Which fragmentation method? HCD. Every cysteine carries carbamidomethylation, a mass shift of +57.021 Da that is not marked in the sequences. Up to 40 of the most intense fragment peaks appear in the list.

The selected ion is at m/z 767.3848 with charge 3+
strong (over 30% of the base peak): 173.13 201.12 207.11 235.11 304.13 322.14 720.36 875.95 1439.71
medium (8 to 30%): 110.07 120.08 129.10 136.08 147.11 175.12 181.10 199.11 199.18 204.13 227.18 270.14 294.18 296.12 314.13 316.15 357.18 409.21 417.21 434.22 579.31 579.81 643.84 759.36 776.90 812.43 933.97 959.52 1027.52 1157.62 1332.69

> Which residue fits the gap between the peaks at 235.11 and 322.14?
The gap is 87.03, which matches serine (S), residue mass 87.03.

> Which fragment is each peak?
  147.11 y1+ +K
  204.13 y2+ +G
  434.22 y4+ +TE
  812.43 y7+ +HQI
  1027.52 y9+ +SQ
  1439.71 y13+
  720.36 y13++
  776.90 y14++ +L
  875.95 y16++ +PT
  235.11 b2+ +SF
  322.14 b3+ +S
  933.97 b17++
  129.10 y1-H2O+
  316.15 y3-NH3+
  304.13 b3-H2O+
  417.21 b4-H2O+
  207.11 a2+
  173.13 internal SL-CO
  181.10 internal PT-H2O
  199.11 internal PT
  201.12 internal SL
  296.12 internal DPT-H2O
  314.13 internal DPT
  110.07 H immonium
  120.08 F immonium

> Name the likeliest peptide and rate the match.
SFSLDPTLPSVESQHQITEGK, probability 0.99